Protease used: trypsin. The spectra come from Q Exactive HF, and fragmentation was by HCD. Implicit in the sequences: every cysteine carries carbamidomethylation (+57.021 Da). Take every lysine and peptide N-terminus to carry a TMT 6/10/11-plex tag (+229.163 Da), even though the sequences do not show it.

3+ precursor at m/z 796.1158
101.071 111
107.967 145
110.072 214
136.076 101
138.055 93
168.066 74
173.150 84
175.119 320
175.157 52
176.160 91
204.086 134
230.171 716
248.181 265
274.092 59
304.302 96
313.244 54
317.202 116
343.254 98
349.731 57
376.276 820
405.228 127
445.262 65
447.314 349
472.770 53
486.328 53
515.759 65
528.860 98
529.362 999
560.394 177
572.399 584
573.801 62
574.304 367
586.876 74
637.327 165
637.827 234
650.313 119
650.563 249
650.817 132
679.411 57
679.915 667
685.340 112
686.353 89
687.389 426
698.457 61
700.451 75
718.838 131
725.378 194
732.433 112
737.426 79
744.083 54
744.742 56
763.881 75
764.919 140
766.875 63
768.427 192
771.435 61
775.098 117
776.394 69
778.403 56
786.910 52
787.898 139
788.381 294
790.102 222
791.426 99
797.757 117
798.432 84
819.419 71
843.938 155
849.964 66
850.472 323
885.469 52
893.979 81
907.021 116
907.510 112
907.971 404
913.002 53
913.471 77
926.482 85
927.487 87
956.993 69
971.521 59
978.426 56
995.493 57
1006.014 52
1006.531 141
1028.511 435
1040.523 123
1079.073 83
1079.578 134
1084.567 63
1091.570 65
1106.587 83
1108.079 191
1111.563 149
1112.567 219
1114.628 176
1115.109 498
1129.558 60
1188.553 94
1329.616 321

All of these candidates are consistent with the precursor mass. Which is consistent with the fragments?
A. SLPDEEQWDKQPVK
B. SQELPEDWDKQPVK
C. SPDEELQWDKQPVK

Pick B, SQELPEDWDKQPVK.

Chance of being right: 99%
Peak annotations: 101.071 imm(Q) | 230.171 whole tag | 317.202 b1 | 376.276 y1 | 445.262 b2 | 529.362 y5 2+ | 572.399 y3 | 574.304 b3 | 586.876 y6 2+ | 679.915 y7 2+ | 687.389 b4 | 700.451 y4 | 737.426 y8 2+ | 790.102 precursor-H2O 3+ | 843.938 b10 2+ | 850.472 y10 2+ | 907.021 y11 2+ | 907.971 b11 2+ | 1028.511 b7 | 1329.616 b9